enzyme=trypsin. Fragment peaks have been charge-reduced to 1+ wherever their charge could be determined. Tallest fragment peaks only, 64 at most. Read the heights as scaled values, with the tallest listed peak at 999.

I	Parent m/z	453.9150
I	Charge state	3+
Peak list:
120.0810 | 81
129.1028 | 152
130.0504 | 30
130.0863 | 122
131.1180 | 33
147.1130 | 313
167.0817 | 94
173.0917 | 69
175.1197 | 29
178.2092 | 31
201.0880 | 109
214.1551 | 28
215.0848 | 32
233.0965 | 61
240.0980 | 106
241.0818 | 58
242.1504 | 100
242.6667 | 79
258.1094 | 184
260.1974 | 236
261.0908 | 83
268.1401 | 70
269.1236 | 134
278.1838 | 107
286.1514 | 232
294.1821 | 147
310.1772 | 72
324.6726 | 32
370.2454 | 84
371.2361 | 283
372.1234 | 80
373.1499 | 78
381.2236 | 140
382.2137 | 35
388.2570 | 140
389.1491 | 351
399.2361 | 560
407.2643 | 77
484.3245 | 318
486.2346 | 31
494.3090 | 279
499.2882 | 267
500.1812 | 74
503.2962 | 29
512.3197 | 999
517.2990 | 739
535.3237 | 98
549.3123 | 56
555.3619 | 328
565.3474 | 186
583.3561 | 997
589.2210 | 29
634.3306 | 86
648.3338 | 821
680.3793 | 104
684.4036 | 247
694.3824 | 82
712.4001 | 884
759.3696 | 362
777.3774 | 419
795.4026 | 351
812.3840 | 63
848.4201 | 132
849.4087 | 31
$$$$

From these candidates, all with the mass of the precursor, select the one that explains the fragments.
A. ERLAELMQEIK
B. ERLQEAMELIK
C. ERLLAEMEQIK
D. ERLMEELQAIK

ERLLAEMEQIK, choice C. Matched b and y ion counts: 8 for A, 4 for B, 13 for C and 4 for D.

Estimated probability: 99%
Peak assignments:
- y1-H2O+, 129.1028
- y1-NH3+, 130.0863
- y1+, 147.1130
- AE-CO internal, 173.0917
- AE internal, 201.0880
- QI-CO internal, 214.1551
- EM-CO internal, 233.0965
- EQ-H2O internal, 240.0980
- QI internal, 242.1504
- EQ internal, 258.1094
- y2+, 260.1974
- EM internal, 261.0908
- b2-H2O+, 268.1401
- b2-NH3+, 269.1236
- b2+, 286.1514
- y5++, 324.6726
- y3-H2O+, 370.2454
- b3-H2O+, 381.2236
- y3+, 388.2570
- MEQ internal, 389.1491
- b3+, 399.2361
- a4+, 484.3245
- b4-H2O+, 494.3090
- y4-H2O+, 499.2882
- b4+, 512.3197
- y4+, 517.2990
- a5+, 555.3619
- b5-H2O+, 565.3474
- b5+, 583.3561
- y5+, 648.3338
- a6+, 684.4036
- b6-H2O+, 694.3824
- b6+, 712.4001
- y6-H2O+, 759.3696
- y6+, 777.3774
- y7+, 848.4201